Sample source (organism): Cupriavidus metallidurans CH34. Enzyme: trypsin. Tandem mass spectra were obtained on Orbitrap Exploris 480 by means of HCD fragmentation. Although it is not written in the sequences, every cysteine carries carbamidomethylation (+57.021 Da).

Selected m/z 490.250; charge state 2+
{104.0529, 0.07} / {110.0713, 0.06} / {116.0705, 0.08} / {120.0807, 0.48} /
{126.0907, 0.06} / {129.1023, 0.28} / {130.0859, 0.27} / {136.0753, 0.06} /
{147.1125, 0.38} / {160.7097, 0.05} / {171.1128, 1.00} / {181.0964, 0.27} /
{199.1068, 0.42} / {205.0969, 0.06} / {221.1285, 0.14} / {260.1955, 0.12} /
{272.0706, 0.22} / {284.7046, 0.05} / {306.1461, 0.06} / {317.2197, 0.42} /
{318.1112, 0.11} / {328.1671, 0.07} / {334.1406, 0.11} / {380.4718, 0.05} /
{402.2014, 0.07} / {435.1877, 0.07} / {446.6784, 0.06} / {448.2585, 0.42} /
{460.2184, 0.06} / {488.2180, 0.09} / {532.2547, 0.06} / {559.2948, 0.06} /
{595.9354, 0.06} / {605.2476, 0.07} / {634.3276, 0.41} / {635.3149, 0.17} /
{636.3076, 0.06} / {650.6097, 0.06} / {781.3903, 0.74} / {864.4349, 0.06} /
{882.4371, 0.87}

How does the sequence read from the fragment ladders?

At charge 2+, a precursor m/z of 490.250 gives a neutral mass of 978.485 Da.

y series from the C-terminal end, starting value H2O + H+ (19.018):
y1 147.1125: +128.0947 = K
y2 260.1955: +113.0830 = L/I
y3 317.2197: +57.0242 = G
y4 448.2585: +131.0388 = M
y? 634.3276: +186.0691 = tentatively W, or A + D, or E + G, order unknown
y? 781.3903: +147.0627 = F
y? 882.4371: +101.0468 = T
Step from the last y ion to MH+: 97.06 = P

Result: PTF[186.0691 Da]MGLK, incomplete where a mass is shown. Any L could be I.

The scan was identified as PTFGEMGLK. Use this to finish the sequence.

186.0691 Da is GE, whose residues add up to 186.064.
Calculated mass 978.484 Da; observed 978.485 Da.

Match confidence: confident, 99%
Assignments: 147.1125 (y(1)+), 260.1955 (y(2)+), 317.2197 (y(3)+), 448.2585 (y(4)+), 634.3276 (y(6)+), 781.3903 (y(7)+), 882.4371 (y(8)+), 199.1068 (b(2)+), 129.1023 (y(1)-H2O+), 130.0859 (y(1)-NH3+), 559.2948 (y(5)-H2O+), 864.4349 (y(8)-H2O+), 181.0964 (b(2)-H2O+), 328.1671 (b(3)-H2O+), 171.1128 (a(2)+), 205.0969 (FG internal), 306.1461 (TFG internal), 318.1112 (GEM internal), 334.1406 (FGE internal), 435.1877 (TFGE internal), 104.0529 (imm. M), 120.0807 (imm. F)